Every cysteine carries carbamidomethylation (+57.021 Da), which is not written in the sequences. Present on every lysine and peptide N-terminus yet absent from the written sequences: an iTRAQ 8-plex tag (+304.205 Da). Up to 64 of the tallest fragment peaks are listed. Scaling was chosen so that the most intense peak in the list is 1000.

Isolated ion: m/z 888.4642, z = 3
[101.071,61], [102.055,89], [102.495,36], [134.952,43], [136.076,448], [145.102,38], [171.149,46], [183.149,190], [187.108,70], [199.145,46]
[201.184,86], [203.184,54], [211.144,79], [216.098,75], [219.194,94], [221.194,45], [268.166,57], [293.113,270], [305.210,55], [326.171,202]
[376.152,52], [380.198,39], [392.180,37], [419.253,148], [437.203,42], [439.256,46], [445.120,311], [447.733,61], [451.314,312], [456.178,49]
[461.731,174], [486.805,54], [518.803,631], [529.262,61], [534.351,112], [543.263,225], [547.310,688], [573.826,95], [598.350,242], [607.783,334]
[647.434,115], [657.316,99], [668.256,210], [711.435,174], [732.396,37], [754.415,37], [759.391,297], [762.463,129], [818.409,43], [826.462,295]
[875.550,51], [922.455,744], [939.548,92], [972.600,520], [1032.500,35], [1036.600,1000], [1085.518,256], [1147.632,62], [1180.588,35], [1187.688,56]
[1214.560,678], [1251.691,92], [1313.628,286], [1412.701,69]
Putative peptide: NQPDYYEVVSQPIDLM[+15.9949]K - secure, 99%
Elemental formula: C105[13C]14H187N27[15N]2O37S
Theoretical neutral mass: 2662.3774 Da
Matched intensity: 82%
Bond coverage: 14 of 16
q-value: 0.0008
Peak assignments:
mz,ion
101.071,imm. Q
102.055,imm. E
136.076,imm. Y
171.149,VV-CO internal
183.149,PI-CO internal
187.108,VS internal
199.145,VV internal
211.144,PI internal
216.098,SQ internal
293.113,YE internal
305.210,cleaved tag
326.171,PID internal
376.152,PDY internal
392.180,YEV internal
419.253,b1
439.256,PIDL internal
451.314,y1
456.178,YYE internal
486.805,y6-CH4SO++
518.803,y6++
534.351,y2-CH4SO
547.310,b2
573.826,y7-H2O++
598.350,y2
647.434,y3-CH4SO
668.256,PDYYE internal
711.435,y3
759.391,b4
762.463,y4-CH4SO
826.462,y4
875.550,y5-CH4SO
922.455,b5
939.548,y5
972.600,y6-CH4SO
1036.600,y6
1085.518,b6
1147.632,y7-NH3
1187.688,y8-CH4SO
1214.560,b7
1251.691,y8
1313.628,b8
1412.701,b9

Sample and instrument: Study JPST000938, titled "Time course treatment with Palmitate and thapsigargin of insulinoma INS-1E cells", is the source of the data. Species of origin: Rattus rattus. Sample details: material: INS-1E insulinoma cells; strain: INS-1E. Proteolysis was carried out with trypsin. Mass spectrometer LTQ Orbitrap Velos, fragmentation HCD.